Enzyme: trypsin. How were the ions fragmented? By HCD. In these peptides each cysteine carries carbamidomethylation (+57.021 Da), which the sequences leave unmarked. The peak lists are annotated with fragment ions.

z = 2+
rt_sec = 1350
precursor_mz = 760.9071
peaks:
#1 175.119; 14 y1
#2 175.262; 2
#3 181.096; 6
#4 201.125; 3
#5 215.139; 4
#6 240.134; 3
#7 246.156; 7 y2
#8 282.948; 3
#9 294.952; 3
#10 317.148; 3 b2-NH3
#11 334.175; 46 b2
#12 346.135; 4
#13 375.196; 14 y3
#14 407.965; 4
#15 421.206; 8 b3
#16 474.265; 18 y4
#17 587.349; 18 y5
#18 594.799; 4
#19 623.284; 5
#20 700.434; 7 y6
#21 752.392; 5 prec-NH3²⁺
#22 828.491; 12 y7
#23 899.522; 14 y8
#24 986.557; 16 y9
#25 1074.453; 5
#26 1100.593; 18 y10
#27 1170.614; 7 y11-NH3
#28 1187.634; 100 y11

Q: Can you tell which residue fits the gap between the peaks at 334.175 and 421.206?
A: The gap amounts to 87.031; the matching residue is serine (S) at residue mass 87.032.

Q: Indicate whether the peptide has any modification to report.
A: Yes, the peptide carries acetylation on the N-terminus.

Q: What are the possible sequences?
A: [+42.0106]-YKSNSAQLLVEAR
Confidence: 95%
Also possible: none

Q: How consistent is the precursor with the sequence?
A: Calc. m/z 760.9070, error +0.1 ppm.

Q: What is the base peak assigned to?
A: m/z 1187.634 corresponds to y11, i.e. the last 11 residues (SNSAQLLVEAR), charge 1+.